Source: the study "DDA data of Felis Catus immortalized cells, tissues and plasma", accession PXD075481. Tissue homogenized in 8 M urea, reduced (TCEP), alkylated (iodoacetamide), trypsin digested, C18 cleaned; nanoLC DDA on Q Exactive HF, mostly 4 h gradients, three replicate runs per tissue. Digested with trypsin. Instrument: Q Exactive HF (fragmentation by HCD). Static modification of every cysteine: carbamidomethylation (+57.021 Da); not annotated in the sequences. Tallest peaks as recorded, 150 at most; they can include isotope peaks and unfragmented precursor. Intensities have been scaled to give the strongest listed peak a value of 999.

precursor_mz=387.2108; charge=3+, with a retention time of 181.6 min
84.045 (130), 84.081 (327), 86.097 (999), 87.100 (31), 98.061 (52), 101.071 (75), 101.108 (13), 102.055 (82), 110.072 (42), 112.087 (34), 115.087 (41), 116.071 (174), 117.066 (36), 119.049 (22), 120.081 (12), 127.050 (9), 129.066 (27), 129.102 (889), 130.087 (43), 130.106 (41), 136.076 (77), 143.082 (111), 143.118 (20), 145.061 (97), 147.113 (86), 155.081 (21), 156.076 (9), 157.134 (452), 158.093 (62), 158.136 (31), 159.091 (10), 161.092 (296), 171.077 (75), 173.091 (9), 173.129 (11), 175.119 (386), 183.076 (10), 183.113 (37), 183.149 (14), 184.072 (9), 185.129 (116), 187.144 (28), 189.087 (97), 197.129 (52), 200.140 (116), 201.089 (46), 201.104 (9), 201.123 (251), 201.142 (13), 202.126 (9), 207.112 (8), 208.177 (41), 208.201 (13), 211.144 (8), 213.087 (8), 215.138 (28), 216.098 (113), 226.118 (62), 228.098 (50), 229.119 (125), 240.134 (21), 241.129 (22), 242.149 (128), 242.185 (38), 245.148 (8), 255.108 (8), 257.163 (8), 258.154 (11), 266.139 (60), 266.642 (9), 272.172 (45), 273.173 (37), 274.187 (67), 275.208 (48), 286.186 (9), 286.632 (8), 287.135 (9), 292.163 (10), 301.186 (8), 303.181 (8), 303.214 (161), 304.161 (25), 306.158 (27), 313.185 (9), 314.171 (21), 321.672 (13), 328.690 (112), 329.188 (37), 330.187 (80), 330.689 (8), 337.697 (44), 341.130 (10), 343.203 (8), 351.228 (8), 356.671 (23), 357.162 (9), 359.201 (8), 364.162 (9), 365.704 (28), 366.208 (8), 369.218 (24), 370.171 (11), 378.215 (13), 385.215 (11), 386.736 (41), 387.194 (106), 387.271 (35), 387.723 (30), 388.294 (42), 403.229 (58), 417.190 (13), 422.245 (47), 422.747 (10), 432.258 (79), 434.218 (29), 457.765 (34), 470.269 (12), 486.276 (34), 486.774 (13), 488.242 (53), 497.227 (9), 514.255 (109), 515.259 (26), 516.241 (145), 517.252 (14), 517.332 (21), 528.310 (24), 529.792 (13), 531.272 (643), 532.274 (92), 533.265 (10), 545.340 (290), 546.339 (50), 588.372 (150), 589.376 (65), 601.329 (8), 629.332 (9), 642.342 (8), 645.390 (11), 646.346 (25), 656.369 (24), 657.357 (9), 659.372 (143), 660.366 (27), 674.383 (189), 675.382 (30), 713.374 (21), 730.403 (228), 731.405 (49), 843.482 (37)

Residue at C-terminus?
R, that is, arginine.

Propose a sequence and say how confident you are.
TSGALAKPQMR, probability 0.99

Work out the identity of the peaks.
175.119 y1, 306.158 y2, 434.218 y3, 531.272 y4, 266.139 y4(2+), 659.372 y5, 330.187 y5(2+), 730.403 y6, 365.704 y6(2+), 843.482 y7, 422.245 y7(2+), 457.765 y8(2+), 486.276 y9(2+), 529.792 y10(2+), 189.087 b2, 158.093 y1-17, 417.190 y3-17, 642.342 y5-17, 321.672 y5-17(2+), 713.374 y6-17, 171.077 b2-18, 228.098 b3-18, 161.092 a2, 216.098 internal SGA, 242.149 internal GAL, 313.185 internal GALA, 357.162 internal PQM, 84.045 imm(Q-17), 84.081 imm(K-17), 86.097 imm(L/I), 101.071 imm(Q), 101.108 imm(K), 112.087 imm(R-17), 87.100 imm(L/I) M+1, 266.642 y4(2+) M+1, 330.689 y5(2+) M+1, 366.208 y6(2+) M+1, 422.747 y7(2+) M+1, 486.774 y9(2+) M+1, 532.274 y4 M+1, 731.405 y6 M+1

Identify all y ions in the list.
y1, y2, y3, y4, y5, y6, y7, y8, y9 and y10.

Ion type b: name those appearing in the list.
b2.